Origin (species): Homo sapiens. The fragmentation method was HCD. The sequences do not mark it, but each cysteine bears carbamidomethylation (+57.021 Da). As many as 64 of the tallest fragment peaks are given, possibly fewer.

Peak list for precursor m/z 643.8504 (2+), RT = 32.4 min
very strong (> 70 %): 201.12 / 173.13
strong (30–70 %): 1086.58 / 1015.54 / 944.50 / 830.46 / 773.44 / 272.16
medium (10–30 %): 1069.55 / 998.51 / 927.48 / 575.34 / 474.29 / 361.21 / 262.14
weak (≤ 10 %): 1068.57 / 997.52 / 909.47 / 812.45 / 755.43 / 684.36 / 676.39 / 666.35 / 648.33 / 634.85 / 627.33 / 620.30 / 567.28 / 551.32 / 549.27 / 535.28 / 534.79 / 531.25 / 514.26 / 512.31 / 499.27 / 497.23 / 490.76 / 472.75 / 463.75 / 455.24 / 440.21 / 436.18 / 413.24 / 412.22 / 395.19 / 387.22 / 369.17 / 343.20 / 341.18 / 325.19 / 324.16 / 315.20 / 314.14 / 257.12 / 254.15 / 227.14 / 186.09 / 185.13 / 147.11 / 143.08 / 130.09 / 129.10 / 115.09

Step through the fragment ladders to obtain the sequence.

Given a precursor m/z of 643.8504 and a charge of 2+, the neutral mass equals 1285.686 Da.

The y ions, taken from the C-terminus, build up from water plus a proton (19.018):
y1 147.11: +128.09 = K
y2 262.14: +115.03 = D
y3 361.21: +99.07 = V
y4 474.29: +113.08 = L/I
y5 575.34: +101.05 = T
y6 676.39: +101.05 = T
y7 773.44: +97.05 = P
y8 830.46: +57.02 = G
y9 944.50: +114.04 = N
y10 1015.54: +71.04 = A
y11 1086.58: +71.04 = A
Step from the final y ion to the whole peptide (MH+): 200.11 = a mass that would fit L/I + S, or T + V

For the b series, read from the N-terminus and start from a proton (1.007):
b2 201.12: +200.11 = a mass that would fit L/I + S, or T + V
b3 272.16: +71.04 = A
b4 343.20: +71.04 = A
b6 514.26: +171.06 = a mass that would fit G + N

That gives <200.11>AANGPTTLVDK; these steps do not settle the rest. Read L as L or I.

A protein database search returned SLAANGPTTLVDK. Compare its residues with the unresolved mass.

- SL: calculated 200.116, observed 200.11
Peptide mass: 1285.688 Da (calculated).

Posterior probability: 99%
Labelled peaks: internal AA-CO at 115.09; y1-H2O at 129.10; y1-NH3 at 130.09; internal AA at 143.08; y1 at 147.11; a2 at 173.13; internal LA at 185.13; internal AN at 186.09; b2 at 201.12; b3-H2O at 254.15; internal AAN at 257.12; y2 at 262.14; b3 at 272.16; internal AANG at 314.14; a4 at 315.20; b4-H2O at 325.19; b4 at 343.20; y3 at 361.21; y7++ at 387.22; internal PTTL at 413.24; b5-NH3 at 440.21; y9-H2O++ at 463.75; y9++ at 472.75; y4 at 474.29; b6-NH3 at 497.23; y10-H2O++ at 499.27; internal PTTLV at 512.31; b6 at 514.26; y11-H2O++ at 534.79; y11-H2O++ iso1 at 535.28; y5 at 575.34; internal PTTLVD at 627.33; prec-H2O++ at 634.85; y6 at 676.39; y7-H2O at 755.43; y7 at 773.44; y8-H2O at 812.45; y8 at 830.46; b10-NH3 at 909.47; y9-NH3 at 927.48; y9 at 944.50; y10-H2O at 997.52; y10-NH3 at 998.51; y10 at 1015.54; y11-H2O at 1068.57; y11-NH3 at 1069.55; y11 at 1086.58